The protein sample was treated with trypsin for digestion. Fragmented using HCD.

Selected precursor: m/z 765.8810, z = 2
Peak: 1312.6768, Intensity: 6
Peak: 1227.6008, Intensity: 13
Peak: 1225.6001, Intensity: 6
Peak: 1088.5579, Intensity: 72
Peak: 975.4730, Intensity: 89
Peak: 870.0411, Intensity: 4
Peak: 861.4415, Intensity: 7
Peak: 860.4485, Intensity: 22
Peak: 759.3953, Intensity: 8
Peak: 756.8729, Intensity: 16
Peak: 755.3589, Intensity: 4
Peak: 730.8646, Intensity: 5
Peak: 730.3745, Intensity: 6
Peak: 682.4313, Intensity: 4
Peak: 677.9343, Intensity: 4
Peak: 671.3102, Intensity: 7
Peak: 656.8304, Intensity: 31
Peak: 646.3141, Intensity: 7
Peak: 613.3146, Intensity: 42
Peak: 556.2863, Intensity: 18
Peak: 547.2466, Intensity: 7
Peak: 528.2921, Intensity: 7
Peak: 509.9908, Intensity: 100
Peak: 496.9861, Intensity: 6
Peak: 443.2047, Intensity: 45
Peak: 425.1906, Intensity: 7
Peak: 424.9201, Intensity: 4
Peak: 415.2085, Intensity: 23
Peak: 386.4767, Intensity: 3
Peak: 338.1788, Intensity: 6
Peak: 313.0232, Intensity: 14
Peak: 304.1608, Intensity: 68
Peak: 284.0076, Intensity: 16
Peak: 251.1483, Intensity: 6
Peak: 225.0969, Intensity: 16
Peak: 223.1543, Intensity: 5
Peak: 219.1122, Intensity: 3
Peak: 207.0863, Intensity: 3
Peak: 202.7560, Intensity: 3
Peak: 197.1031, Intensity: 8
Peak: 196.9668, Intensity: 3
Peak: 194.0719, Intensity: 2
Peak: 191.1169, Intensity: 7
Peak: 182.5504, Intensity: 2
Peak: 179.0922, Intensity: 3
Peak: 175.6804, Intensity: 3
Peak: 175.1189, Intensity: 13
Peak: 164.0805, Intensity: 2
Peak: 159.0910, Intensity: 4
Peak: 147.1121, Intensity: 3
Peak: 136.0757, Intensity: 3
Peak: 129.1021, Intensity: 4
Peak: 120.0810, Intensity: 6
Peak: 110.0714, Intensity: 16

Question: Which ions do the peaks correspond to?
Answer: 110.0714 (imm. H) | 120.0810 (imm. F) | 175.1189 (y1) | 191.1169 (a2) | 197.1031 (int(SH-28)) | 207.0863 (int(SH-18)) | 219.1122 (b2) | 223.1543 (int(HI-28)) | 225.0969 (int(SH)) | 251.1483 (int(HI)) | 304.1608 (y2) | 415.2085 (a4) | 425.1906 (b4-18) | 443.2047 (b4) | 528.2921 (a5) | 547.2466 (y4) | 556.2863 (b5) | 613.3146 (y10^2) | 646.3141 (y5) | 656.8304 (y11^2) | 671.3102 (b6) | 756.8729 (precursor-18^2) | 759.3953 (y6) | 860.4485 (y7) | 975.4730 (y8) | 1088.5579 (y9) | 1227.6008 (b11)

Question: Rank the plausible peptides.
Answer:
1. AFSHIDTLVQDQ(deam)R [0.99]

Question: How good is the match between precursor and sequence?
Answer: The calculated m/z equals 765.8810; accordingly, the error equals 0.0 ppm.

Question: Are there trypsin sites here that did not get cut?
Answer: No.

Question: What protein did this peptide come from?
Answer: Zinc finger protein 211 (ZNF211, Q13398), residues 237 to 249.